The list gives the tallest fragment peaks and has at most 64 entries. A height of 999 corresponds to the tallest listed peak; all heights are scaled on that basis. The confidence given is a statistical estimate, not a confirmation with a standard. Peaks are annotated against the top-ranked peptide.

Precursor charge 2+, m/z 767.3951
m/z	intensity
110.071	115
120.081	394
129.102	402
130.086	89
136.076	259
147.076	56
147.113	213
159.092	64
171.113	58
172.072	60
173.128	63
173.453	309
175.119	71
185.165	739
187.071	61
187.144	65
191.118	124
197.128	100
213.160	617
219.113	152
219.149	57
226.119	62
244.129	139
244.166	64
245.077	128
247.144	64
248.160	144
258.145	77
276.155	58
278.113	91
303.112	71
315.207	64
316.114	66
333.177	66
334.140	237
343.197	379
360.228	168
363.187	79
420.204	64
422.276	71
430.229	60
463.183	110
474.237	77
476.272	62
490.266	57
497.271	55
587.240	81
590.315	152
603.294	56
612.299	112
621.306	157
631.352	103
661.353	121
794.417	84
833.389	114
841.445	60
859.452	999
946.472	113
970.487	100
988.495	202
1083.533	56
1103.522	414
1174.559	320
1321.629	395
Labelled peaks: [(147.113, "y1"), (248.160, "y2"), (363.187, "y3"), (476.272, "y4"), (590.315, "y5"), (661.353, "y6"), (859.452, "y8"), (430.229, "y8++"), (988.495, "y9"), (1103.522, "y10"), (1174.559, "y11"), (1321.629, "y12"), (213.160, "b2"), (360.228, "b3"), (129.102, "y1-H2O"), (130.086, "y1-NH3"), (841.445, "y8-H2O"), (970.487, "y9-H2O"), (185.165, "a2"), (187.071, "int. AD"), (191.118, "int. FA-CO"), (219.113, "int. FA"), (219.149, "int. VF-CO"), (245.077, "int. DE"), (247.144, "int. VF"), (316.114, "int. ADE"), (334.140, "int. FAD"), (463.183, "int. FADE"), (497.271, "int. PTANL"), (612.299, "int. PTANLD"), (120.081, "Imm-F")]
Top candidate: IVFADEPTANLDTK
Confidence: 0.99
Also possible: nothing close
Elemental formula: C68H108N16O24 | Precursor mass error: +2.2 ppm | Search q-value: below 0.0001 | From protein: ABC transporter ATPase (SMUL_3141, A0AA86E420) | Position in protein: 163-176 | Protein's organism: Sulfurospirillum multivorans
Apparently also in the isolation window: NGMFHIIEEGEEK, charge 2, m/z 766.86; its peaks: b2 172.072, y2 276.155, b3 303.112, b5 587.240, y7 833.389, y8 946.472, y9 1083.533

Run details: Organisms in this study: Sulfurospirillum multivorans and Sulfurospirillum cavolei NBRC 109482. Protease for the digest: trypsin. The instrument in this experiment was Orbitrap Fusion; ions were fragmented by HCD.